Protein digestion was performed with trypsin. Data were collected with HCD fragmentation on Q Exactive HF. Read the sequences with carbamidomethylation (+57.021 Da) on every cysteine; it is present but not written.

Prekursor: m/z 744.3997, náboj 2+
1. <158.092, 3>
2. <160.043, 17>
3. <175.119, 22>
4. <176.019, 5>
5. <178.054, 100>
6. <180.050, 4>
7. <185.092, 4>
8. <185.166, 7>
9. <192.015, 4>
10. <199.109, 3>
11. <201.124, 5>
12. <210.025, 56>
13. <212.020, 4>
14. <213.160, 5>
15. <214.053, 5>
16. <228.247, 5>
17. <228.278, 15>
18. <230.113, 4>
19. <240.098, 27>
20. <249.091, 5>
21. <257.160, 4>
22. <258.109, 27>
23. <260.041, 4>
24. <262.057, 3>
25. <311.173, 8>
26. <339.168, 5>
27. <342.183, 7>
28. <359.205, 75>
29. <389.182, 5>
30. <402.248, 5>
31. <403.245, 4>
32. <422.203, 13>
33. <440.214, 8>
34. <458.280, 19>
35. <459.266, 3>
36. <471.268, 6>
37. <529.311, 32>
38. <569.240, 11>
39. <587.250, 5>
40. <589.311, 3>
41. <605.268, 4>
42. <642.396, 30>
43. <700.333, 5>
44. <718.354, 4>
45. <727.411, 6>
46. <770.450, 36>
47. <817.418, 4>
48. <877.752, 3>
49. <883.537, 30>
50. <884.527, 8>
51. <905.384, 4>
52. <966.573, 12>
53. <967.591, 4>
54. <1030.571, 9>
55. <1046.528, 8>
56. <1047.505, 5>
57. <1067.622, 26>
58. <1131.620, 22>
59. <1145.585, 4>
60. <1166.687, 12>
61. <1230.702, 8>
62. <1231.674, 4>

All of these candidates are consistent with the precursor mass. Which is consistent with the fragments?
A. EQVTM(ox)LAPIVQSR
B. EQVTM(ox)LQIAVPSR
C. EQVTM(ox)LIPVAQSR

B, peptide EQVTM(ox)LQIAVPSR.

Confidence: secure, 99%
Assignments: y3 (359.205) | y7 (770.450) | y5 (529.311) | y6 (642.396) | y8 (883.537) | b2 (258.109) | b2-H2O (240.098) | y10-CH4SO (1067.622) | y1 (175.119) | y10 (1131.620) | y4 (458.280) | y11-CH4SO (1166.687) | y9-CH4SO (966.573) | y9 (1030.571) | y11 (1230.702) | b4-H2O (440.214) | y3-NH3 (342.183) | int(VT) (201.124) | b3-H2O (339.168) | int(TM(ox)) (249.091) | b6-H2O (700.333) | b5-H2O (587.250) | int(PS) (185.092) | b5 (605.268) | a2 (230.113) | b6 (718.354) | y1-NH3 (158.092)